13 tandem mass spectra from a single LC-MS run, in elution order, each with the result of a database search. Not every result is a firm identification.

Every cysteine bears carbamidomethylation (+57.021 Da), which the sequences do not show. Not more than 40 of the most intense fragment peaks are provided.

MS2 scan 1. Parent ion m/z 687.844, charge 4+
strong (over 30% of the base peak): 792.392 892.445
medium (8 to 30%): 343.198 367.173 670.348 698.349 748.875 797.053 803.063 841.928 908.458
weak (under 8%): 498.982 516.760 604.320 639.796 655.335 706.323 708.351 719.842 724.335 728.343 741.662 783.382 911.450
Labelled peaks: y5 670.348 | y7 +TH 908.458 | y12++ 698.349 | y13++ +T 748.875 | y14++ +S 792.392 | y15++ +V 841.928 | y16++ +T 892.445 | b3 +QLT 343.198 | y14-H2O++ 783.382
Proposed sequence: QLTPPGDQQTVSTSTGEITHHEEKK
Match probability: 90%
PTMs: none
Observed mass: 2747.347 Da
Specificity: one end was not made by the enzyme

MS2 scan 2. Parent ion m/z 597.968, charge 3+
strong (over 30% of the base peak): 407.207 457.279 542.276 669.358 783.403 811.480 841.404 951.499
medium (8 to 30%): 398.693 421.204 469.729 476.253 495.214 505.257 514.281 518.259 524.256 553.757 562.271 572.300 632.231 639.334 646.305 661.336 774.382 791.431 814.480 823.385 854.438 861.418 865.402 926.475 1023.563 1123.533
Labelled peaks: y4 457.279 | y5 +D 572.300 | y6 +P 669.358 | y7 +N 783.403 | y8 +A 854.438 | y9 +P 951.499 | y9++ 476.253 | b4 542.276 | b5 +P 639.334 | b6 +W(+15.99) 841.404 | b6++ 421.204 | b7++ +P 469.729 | b8++ +A 505.257 | b9 +N 1123.533 | b9++ 562.271 | b14++ 823.385 | b4-H2O 524.256 | b9-NH3++ 553.757 | a4 514.281
Proposed sequence: KFEHPW(+15.99)PANPDPNVK
Match probability: 65%
Other contenders: KFEHP(+15.99)WPANPDPNVK 10%; something else 25%
Observed mass: 1790.882 Da

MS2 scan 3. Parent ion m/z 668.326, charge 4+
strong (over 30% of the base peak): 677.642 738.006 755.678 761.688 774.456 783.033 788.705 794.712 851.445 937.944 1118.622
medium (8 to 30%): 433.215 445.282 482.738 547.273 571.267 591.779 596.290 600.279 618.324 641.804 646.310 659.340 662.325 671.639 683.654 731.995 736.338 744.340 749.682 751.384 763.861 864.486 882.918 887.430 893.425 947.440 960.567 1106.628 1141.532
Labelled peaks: no assignments
Proposed sequence: no confident match
Observed mass: 2669.275 Da

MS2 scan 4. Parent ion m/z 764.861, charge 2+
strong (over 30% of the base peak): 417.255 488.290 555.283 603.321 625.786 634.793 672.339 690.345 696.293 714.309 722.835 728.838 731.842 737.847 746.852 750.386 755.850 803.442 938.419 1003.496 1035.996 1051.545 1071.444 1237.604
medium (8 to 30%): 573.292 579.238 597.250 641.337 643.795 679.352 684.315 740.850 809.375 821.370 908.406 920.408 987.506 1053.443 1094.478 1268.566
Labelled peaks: no assignments
Proposed sequence: none found
Observed mass: 1527.707 Da

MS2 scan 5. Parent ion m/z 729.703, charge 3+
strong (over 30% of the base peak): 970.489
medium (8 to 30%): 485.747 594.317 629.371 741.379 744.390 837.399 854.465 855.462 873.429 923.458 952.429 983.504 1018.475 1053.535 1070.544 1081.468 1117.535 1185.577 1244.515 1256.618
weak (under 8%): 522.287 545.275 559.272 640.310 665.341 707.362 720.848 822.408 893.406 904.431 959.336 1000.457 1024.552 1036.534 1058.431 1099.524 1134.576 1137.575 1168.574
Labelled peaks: y6 629.371 | y7 +D 744.390 | y8 +E 873.429 | y9 +P 970.489 | y9++ 485.747 | b7 904.431 | b8 +N 1018.475 | b9 +V 1117.535 | b9++ 559.272 | b5-H2O 640.310 | b8-H2O 1000.457 | b9-CH4SO 1053.535 | b9-H2O 1099.524
Proposed sequence: EKDVWVM(+15.99)NVVPEDGPNTLK via the M+1 peak
Match probability: 85%
Other contenders: something else 15%
PTMs: oxidation on M7
Observed mass: 2186.087 Da (M+1 peak)

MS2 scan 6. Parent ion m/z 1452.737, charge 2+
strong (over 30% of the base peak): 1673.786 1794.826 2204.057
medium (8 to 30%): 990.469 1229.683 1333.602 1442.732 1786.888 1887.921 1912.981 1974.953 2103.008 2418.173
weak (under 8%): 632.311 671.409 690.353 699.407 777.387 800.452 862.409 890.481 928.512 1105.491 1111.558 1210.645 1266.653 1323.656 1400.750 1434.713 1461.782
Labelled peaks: y7 862.409 | y8 +Q 990.469 | y9 +D 1105.491 | y11 +EV 1333.602 | y14 +PKD 1673.786 | y15 +L 1786.888 | y16 +T 1887.921 | y17 +S 1974.953 | y19 +GA 2103.008 | y20 +T 2204.057 | y22 +TI 2418.173 | y24++ +DI 1323.656 | b6 699.407 | b7 +T 800.452 | b9 +GA 928.512 | b12 +STL 1229.683 | b18 1912.981 | b17-H2O++ 890.481 | a6 671.409 | precursor-H2O++ 1442.732
Proposed sequence: KQDITITGASTLPKDEVDQMVQEAER via the M+2 peak
Match probability: 99%
PTMs: none
Observed mass: 2903.459 Da (M+2 peak)

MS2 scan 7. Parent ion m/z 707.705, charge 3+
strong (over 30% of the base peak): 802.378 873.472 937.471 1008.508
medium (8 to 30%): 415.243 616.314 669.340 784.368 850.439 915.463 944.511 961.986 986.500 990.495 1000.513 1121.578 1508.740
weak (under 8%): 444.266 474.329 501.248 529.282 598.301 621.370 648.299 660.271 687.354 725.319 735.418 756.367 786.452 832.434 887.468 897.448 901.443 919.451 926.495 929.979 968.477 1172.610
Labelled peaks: y4 474.329 | y5 +M(+15.99) 621.370 | y6 +N 735.418 | y7 +S(+27.99) 850.439 | y8 +S 937.471 | y9 +A 1008.508 | y10 +L 1121.578 | y15 1508.740 | y19++ 961.986 | b11 1000.513 | y7-H2O 832.434 | y8-CH4SO 873.472 | y8-H2O 919.451 | y9-CH4SO 944.511 | y9-H2O 990.495 | int(PGFLGG) 529.282
Proposed sequence: VVPGFLGGSADLASS(+27.99)NM(+15.99)TLLK
Match probability: 40%
Other contenders: something else 60%
Observed mass: 2120.093 Da

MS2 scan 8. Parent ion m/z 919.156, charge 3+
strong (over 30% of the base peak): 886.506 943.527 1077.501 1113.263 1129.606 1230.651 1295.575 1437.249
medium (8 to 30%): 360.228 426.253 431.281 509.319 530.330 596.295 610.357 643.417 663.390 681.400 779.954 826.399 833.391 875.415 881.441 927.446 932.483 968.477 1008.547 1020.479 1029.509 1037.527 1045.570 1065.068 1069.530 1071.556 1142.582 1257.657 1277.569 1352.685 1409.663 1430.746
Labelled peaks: y9 886.506 | y10 +G 943.527 | b6 610.357 | b10 1071.556 | b8-H2O 826.399
Proposed sequence: KVPSTPM(+31.99)ARAYGFFNLGAALAWGAVK
Match probability: 30%
Other contenders: something else 70%
Observed mass: 2754.446 Da

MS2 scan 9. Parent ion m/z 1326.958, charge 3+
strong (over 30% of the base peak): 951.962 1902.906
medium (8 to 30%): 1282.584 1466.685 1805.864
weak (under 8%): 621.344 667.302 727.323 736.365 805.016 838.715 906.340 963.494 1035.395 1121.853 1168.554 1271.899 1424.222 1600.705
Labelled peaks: y6 621.344 | y7 +D 736.365 | y9 +NI 963.494 | y14 1466.685 | y17 +PEI 1805.864 | y18 +P 1902.906 | y18++ 951.962 | b10 906.340 | b11 +E 1035.395
Proposed sequence: ASDSNSDSAAEILQETAGLSQPPEIDDSSVNIDNGFVGK via the M+1 peak
Match probability: 60%
Other contenders: something else 40%
Observed mass: 3977.852 Da (M+1 peak)

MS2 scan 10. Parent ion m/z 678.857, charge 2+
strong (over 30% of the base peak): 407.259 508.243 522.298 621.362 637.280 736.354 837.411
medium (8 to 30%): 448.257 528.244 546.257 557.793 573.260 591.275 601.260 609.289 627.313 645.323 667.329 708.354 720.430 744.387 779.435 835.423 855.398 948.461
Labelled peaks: y3 +FLK 407.259 | y4 +D 522.298 | y5 +V 621.362 | y6 +V 720.430 | b4 508.243 | b5 +E 637.280 | b6 +V 736.354 | b7 +V 835.423 | a5 609.289 | a6 708.354
Proposed sequence: LELQEVVDFLK with an aluminium ion in place of three protons (+23.958 Da) (unlocalised)
Match probability: 90%
Observed mass: 1355.699 Da

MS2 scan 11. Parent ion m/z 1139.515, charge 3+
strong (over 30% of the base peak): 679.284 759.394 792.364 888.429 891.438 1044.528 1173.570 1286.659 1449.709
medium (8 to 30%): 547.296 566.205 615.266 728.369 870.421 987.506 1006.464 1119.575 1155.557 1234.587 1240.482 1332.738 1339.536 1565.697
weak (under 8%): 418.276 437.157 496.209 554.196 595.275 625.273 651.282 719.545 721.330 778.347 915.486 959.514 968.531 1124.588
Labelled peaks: y7 759.394 | y8 +E 888.429 | y9 +V 987.506 | y10 +G 1044.528 | y11 +E 1173.570 | y12 +L 1286.659 | y13 +Y 1449.709 | b4 437.157 | b5 +E 566.205 | b6 +L 679.284 | b7 +I 792.364 | b8 +V 891.438 | b9 +D 1006.464 | b11 +LD 1234.587 | y8-H2O 870.421 | y11-H2O 1155.557 | int(M(+15.99)ENY) 554.196
Proposed sequence: AAMM(+31.99)ELIVDLDDEVM(+15.99)ENYLEGVEPDEATVK
Match probability: 20%
Other contenders: AAM(+31.99)MELIVDLDDEVM(+15.99)ENYLEGVEPDEATVK 20%; something else 60%
Observed mass: 3415.523 Da

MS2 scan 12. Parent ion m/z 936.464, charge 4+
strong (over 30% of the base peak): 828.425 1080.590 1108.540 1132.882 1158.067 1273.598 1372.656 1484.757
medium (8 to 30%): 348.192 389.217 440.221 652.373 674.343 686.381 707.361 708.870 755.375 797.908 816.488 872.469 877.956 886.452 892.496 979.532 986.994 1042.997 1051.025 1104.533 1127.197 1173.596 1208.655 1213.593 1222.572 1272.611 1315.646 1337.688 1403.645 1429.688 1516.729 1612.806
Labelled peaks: y7 686.381 | y13++ 707.361 | y15++ +EI 828.425 | y16++ +V 877.956 | y17++ +W(+31.99) 986.994 | y18++ +Q 1051.025 | y19++ +D 1108.540 | y20++ +V 1158.067 | y21++ +E 1222.572 | y23++ +GE 1315.646 | y24++ +N 1372.656 | b3 +AYI 348.192 | b8 886.452 | y14-NH3++ 755.375 | y21-H2O++ 1213.593 | int(PVDQVI) 652.373
Proposed sequence: AYIPVDQVINGEEVDQW(+31.99)VEILDNDRNPIQGGSK
Match probability: 40%
Other contenders: something else 60%
Observed mass: 3741.827 Da

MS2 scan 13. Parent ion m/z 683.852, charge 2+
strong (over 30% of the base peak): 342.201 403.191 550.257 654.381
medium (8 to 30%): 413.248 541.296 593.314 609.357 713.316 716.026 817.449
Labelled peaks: y5 550.257 | y6 +Y 713.316 | b3 +DLL 342.201 | b5 +AQ 541.296 | b6 +L 654.381 | b7 +Y 817.449
Proposed sequence: DLLAQLYPSFAE
Match probability: 90%
PTMs: none
Observed mass: 1365.689 Da
Specificity: one end was not made by the enzyme

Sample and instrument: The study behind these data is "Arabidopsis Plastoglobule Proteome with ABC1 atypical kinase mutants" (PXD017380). The biological material was derived from Arabidopsis thaliana. Conditions of this sample: strain: Col-0; time: 2.5 weeks growth; medium: soil, 16 hour photoperiod. Protease: trypsin. The experiment used Q Exactive as its mass spectrometer.